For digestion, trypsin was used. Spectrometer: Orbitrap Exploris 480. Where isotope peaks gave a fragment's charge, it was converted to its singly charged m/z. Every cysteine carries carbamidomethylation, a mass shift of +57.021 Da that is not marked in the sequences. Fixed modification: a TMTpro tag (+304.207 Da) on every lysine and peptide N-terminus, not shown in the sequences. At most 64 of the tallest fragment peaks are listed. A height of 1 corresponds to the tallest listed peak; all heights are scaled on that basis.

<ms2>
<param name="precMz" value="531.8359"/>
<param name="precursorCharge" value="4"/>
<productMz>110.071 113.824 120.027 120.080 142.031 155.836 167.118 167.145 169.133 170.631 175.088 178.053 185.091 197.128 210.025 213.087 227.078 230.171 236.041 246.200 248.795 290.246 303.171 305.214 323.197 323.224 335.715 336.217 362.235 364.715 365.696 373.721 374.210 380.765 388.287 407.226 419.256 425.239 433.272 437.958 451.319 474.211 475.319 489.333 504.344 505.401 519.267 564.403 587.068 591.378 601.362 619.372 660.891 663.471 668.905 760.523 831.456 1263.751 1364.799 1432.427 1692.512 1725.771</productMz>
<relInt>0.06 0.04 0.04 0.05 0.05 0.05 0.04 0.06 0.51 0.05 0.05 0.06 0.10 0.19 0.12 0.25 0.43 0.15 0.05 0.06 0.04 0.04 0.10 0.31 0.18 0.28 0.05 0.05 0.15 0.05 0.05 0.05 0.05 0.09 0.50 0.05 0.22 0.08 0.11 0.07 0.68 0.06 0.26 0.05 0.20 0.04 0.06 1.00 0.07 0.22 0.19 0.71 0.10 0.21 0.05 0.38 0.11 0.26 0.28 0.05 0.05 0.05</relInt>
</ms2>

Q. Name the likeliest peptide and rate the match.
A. GLGSPDKTPVLK
Reliability: 99%

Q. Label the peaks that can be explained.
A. 451.319 -> y(1), 564.403 -> y(2), 663.471 -> y(3), 760.523 -> y(4), 380.765 -> y(4)++, 362.235 -> b(1), 475.319 -> b(2), 619.372 -> b(4), 831.456 -> b(6), 1263.751 -> b(7), 1364.799 -> b(8), 601.362 -> b(4)-H2O, 504.344 -> a(3), 591.378 -> a(4), 169.133 -> int. PV-CO, 185.091 -> int. SP, 197.128 -> int. PV, 213.087 -> int. PD, 305.214 -> intact tag

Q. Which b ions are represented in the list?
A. b1, b2, b4, b6, b7 and b8.